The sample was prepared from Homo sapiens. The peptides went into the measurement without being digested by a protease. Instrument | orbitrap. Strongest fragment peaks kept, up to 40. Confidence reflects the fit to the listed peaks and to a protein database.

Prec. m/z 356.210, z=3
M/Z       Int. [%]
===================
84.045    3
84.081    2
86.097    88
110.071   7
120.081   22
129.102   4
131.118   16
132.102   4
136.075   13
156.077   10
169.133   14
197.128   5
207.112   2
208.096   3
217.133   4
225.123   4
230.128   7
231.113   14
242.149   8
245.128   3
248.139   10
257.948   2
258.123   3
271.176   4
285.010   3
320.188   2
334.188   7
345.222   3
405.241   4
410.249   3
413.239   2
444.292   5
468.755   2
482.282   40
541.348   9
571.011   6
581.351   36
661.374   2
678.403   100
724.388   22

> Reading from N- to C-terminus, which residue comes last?
H = histidine.

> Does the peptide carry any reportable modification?
Modifications to report: none.

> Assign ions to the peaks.
156.077 (y1 +H) | 482.282 (y4 +GRI) | 581.351 (y5 +V) | 678.403 (y6 +P) | 413.239 (y7++ +F) | 242.149 (b2 +LQ) | 661.374 (y6-NH3) | 468.755 (y8-NH3++) | 225.123 (b2-NH3) | 169.133 (int PV-CO) | 197.128 (int PV) | 217.133 (int FP-CO) | 245.128 (int FP) | 410.249 (int PVGR) | 84.045 (immonium Q-NH3) | 86.097 (immonium L/I) | 110.071 (immonium H) | 120.081 (immonium F)

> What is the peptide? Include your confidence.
{"LQFPVGRIH": "99%"}

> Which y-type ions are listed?
y1, y4, y5, y6 and y7.